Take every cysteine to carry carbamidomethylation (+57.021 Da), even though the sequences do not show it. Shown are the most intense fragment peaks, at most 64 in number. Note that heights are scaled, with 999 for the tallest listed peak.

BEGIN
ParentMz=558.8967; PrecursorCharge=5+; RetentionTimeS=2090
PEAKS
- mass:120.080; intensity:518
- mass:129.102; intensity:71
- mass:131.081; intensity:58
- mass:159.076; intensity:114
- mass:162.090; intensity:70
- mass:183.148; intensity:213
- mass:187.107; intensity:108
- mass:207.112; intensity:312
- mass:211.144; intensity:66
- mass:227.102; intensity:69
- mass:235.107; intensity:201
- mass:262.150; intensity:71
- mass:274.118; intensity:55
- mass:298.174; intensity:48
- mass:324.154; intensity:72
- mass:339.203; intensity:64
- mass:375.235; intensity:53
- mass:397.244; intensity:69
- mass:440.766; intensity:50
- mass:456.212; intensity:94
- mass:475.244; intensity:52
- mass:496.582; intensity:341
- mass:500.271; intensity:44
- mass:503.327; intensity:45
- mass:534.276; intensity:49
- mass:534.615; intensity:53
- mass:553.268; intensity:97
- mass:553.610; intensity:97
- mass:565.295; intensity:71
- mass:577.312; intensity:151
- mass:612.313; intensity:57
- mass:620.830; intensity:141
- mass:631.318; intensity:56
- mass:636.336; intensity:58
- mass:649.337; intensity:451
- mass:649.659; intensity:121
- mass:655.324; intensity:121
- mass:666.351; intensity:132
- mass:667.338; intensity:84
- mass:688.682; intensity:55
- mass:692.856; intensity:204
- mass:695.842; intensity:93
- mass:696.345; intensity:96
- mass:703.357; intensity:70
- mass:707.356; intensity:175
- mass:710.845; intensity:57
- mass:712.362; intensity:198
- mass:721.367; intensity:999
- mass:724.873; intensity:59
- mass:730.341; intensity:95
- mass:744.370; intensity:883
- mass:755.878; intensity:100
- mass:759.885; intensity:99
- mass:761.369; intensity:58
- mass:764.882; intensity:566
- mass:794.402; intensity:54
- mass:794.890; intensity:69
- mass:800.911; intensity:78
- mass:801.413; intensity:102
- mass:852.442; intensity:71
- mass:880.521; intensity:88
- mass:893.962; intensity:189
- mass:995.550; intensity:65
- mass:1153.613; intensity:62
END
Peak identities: [(131.081, "a2"), (159.076, "b2"), (298.174, "int. PIS"), (324.154, "int. PEP"), (339.203, "int. PIQ"), (397.244, "int. PISV"), (456.212, "b5"), (496.582, "y14^3+"), (534.276, "y15^3+"), (534.615, "y15^3+ M+1"), (553.268, "b6"), (565.295, "int. PEPIQ"), (577.312, "y4-17"), (666.351, "b7"), (667.338, "y12^2+"), (695.842, "y13^2+"), (696.345, "y13^2+ M+1"), (744.370, "y14^2+"), (794.402, "b8"), (800.911, "y15^2+"), (801.413, "y15^2+ M+1"), (893.962, "y17^2+")]
Match: SAAPEPIQPISVIPGSGGEKGSHKYQR (0.90)
Modified residues: none; Formula: C122H196N36O39; Theoretical neutral mass: 2789.4460 Da; Error: +0.4 ppm; Share of listed intensity explained: 33%; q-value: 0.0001; Source protein: TGF-beta-activated kinase 1 and MAP3K7-binding protein 3 (TAB3, Q8N5C8); Residues: 477-503; Organism: Homo sapiens; Precursor neutral mass: 2789.447 Da; Residues the ladder does not order: S1-A2, A3-E5, P9-I10, S11-V12, S16-R27

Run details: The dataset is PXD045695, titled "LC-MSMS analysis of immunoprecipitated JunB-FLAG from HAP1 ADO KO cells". The specimen is from Homo sapiens. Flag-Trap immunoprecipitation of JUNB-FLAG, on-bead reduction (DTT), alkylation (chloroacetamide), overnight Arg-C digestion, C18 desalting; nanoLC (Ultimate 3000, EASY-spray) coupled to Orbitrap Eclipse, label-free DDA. Sample conditions: strain: HAP1; material: cells; genotype: ADO knockout, transfected with JUNB-FLAG plasmid; health: chronic myelogenous leukemia derived cell line; treatment: non-targeting control siRNA; dose: 25 nM siRNA; medium: IMDM; extract: JUNB-FLAG immunoprecipitation (Flag-Trap), Arg-C digest. Recorded with HCD fragmentation (instrument: Orbitrap Eclipse).